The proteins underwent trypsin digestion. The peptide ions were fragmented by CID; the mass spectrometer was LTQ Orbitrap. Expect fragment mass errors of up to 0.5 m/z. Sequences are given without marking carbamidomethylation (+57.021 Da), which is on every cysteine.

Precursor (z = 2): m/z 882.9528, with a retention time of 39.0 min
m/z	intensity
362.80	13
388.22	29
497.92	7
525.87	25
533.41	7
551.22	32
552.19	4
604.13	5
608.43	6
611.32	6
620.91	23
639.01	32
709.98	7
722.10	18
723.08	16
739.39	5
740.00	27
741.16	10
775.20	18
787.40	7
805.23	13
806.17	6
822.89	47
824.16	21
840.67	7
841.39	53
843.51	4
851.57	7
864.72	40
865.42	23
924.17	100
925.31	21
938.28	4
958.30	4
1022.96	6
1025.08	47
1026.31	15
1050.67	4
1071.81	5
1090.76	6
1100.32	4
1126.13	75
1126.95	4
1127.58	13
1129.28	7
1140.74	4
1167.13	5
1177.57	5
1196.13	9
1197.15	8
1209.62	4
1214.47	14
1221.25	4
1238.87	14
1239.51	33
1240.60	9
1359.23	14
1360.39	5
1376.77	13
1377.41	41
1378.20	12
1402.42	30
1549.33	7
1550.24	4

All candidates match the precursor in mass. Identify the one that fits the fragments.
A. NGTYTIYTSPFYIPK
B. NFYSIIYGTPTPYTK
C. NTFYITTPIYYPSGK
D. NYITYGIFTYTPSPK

The peptide is NTFYITTPIYYPSGK (C).

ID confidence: 0.99
Fragment assignments: y8 (924.17) | y10 (1126.13) | b7 (841.39) | y9 (1025.08) | b11 (1377.41) | y11 (1239.51) | b5 (639.01) | y5 (551.22) | y12 (1402.42) | y4 (388.22) | b6 (740.00) | b4 (525.87) | b5-H2O (620.91) | b7-NH3 (824.16) | y8 iso1 (925.31) | y13++ (775.20) | b6-H2O (722.10) | b11-H2O (1359.23) | b10 (1214.47) | b3 (362.80) | b6 iso1 (741.16) | y11 iso1 (1240.60) | b10-H2O (1196.13) | a4 (497.92) | y13 (1549.33) | b8 (938.28) | y10 iso1 (1126.95) | y13 iso1 (1550.24) | y11-H2O (1221.25) | y5 iso1 (552.19)